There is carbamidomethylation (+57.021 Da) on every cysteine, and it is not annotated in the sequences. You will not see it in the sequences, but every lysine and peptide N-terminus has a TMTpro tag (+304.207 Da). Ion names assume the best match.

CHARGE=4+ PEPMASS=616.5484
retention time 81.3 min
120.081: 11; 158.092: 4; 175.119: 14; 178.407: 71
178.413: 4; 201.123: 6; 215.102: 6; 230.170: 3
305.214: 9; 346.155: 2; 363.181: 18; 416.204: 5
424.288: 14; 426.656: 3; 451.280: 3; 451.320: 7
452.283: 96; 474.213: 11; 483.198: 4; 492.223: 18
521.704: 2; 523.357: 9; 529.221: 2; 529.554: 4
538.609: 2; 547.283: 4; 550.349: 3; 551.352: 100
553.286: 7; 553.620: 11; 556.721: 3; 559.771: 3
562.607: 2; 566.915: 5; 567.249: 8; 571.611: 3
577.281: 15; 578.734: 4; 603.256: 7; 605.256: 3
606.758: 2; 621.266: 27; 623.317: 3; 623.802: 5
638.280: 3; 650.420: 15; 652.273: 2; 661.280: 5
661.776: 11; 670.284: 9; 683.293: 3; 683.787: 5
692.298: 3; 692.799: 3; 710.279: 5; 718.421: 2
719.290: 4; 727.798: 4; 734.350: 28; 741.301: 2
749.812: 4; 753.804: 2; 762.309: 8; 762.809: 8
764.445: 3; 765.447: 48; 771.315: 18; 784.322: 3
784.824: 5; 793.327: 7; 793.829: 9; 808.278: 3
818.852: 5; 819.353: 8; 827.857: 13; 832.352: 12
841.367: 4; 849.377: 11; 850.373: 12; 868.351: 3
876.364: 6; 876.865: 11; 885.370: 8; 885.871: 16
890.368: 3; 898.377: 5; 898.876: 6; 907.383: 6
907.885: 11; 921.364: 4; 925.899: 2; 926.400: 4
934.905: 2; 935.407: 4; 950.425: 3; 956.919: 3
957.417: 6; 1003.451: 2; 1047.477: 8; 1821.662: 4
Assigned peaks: no ion series assigned
Possible sequences: unassigned
Neutral mass: 2462.164 Da

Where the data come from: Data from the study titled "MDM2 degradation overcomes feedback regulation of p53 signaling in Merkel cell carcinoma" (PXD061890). Organism of origin: Homo sapiens. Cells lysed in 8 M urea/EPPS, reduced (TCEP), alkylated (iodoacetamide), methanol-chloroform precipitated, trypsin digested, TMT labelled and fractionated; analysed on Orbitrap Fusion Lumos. The peptides result from digestion with trypsin. Which instrument and fragmentation? Orbitrap Fusion Lumos and HCD.